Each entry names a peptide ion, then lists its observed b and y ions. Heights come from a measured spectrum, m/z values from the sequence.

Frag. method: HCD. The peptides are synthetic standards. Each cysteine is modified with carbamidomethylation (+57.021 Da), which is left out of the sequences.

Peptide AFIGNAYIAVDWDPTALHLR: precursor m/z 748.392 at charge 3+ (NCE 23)
175.119	4	y1
219.113	50	b2
332.197	17	b3
389.218	4	b4
404.245	21	y7^2+
554.799	4	y9^2+
574.298	8	b6
661.846	8	y11^2+
697.365	21	y12^2+
737.362	8	b7
753.907	25	y13^2+
807.484	25	y7
835.438	46	y14^2+
870.957	12	y15^2+
922.510	8	y8
927.979	21	y16^2+
956.489	100	y17^2+
1013.031	58	y18^2+
1108.590	4	y9
1223.617	8	y10

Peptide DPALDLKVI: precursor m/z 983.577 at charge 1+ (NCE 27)
284.124	21	b3
359.265	19	y3
397.208	24	b4
472.349	17	y4
512.235	58	b5
587.376	11	y5
625.319	84	b6
753.414	35	b7
771.497	6	y7
852.483	100	b8
868.550	64	y8

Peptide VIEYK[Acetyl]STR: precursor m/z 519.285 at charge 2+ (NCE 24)
213.160	35	b2
276.167	2	y2
342.202	8	b3
348.687	2	y5^2+
363.199	10	y3
413.209	6	y6^2+
469.751	10	y7^2+
505.266	1	b4
533.304	9	y4
675.371	1	b5
696.367	26	y5
825.410	100	y6
938.494	7	y7

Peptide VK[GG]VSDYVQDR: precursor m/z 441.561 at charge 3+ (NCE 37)
175.119	57	y1
259.140	2	y4^2+
290.146	15	y2
342.214	13	b2
418.204	100	y3
441.282	8	b3
517.273	42	y4
643.341	11	b5
680.336	9	y5
795.363	3	y6
806.404	6	b6
981.464	2	y8

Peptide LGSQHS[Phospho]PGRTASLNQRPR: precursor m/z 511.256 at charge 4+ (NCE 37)
171.113	14	b2
175.119	10	y1
214.640	2	y3^2+
258.145	2	b3
272.172	16	y2
278.669	2	y4^2+
400.230	3	y10^3+
419.237	3	y11^3+
435.749	3	y7^2+
451.588	100	y12^3+
471.267	7	y8^2+
507.254	4	y13^3+
521.791	19	y9^2+
552.941	5	y14^3+
595.627	5	y15^3+
643.645	4	y17^3+
676.879	22	y12^2+

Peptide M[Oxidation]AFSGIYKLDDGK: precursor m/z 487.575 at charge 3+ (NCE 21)
147.113	2	y1
204.134	42	y2
219.080	20	b2
319.161	8	y3
338.187	3	y6^2+
366.148	9	b3
419.719	10	y7^2+
434.188	3	y4
453.180	1	b4
504.772	19	y9^2+
510.202	1	b5
514.268	1	b9^2+
547.272	9	y5
548.288	51	y10^2+
571.781	5	b10^2+
621.822	100	y11^2+
623.286	4	b6
629.295	24	b11^2+
657.340	37	y12^2+
675.367	4	y6
786.349	1	b7
838.430	3	y7

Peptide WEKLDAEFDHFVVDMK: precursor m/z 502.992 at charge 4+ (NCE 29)
147.113	36	y1
278.153	100	y2
279.158	15	b4^2+
393.180	9	y3
438.226	8	y7^2+
492.249	16	y4
495.739	3	y8^2+
557.308	4	b4
569.273	13	y9^2+
591.317	15	y5
608.294	4	y15^3+
633.795	12	y10^2+
636.288	8	b10^2+
669.313	15	y11^2+
709.822	4	b11^2+
726.827	12	y12^2+
738.385	15	y6
759.357	9	b12^2+
783.369	19	y13^2+
875.444	4	y7
990.471	2	y8
1019.483	3	b8

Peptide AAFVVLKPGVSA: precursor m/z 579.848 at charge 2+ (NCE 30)
143.081	9	b2
177.087	20	y2
276.155	2	y3
290.150	88	b3
385.742	3	y8^2+
389.218	44	b4
430.230	100	y5
488.287	16	b5
558.325	43	y6
601.371	5	b6
671.409	55	y7
770.477	85	y8
869.545	27	y9
982.608	3	b10
1016.614	4	y10

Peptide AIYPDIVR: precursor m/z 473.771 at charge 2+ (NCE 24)
175.119	2	y1
185.128	38	b2
300.179	30	y5^2+
348.192	9	b3
381.711	91	y6^2+
387.271	6	y3
502.298	8	y4
599.351	100	y5
762.414	57	y6

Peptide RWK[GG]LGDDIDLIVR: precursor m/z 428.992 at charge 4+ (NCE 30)
175.119	36	y1
194.139	4	y3^2+
250.681	3	y4^2+
274.187	100	y2
293.166	4	b3^2+
343.188	9	b2
349.708	4	b4^2+
378.219	3	b5^2+
387.271	99	y3
435.733	6	b6^2+
493.246	29	b7^2+
500.355	43	y4
549.788	4	b8^2+
585.326	16	b3
607.302	18	b9^2+
615.382	51	y5
698.410	16	b4
728.466	3	y6
755.431	5	b5
870.458	8	b6
985.485	16	b7
1098.569	2	b8
1213.596	9	b9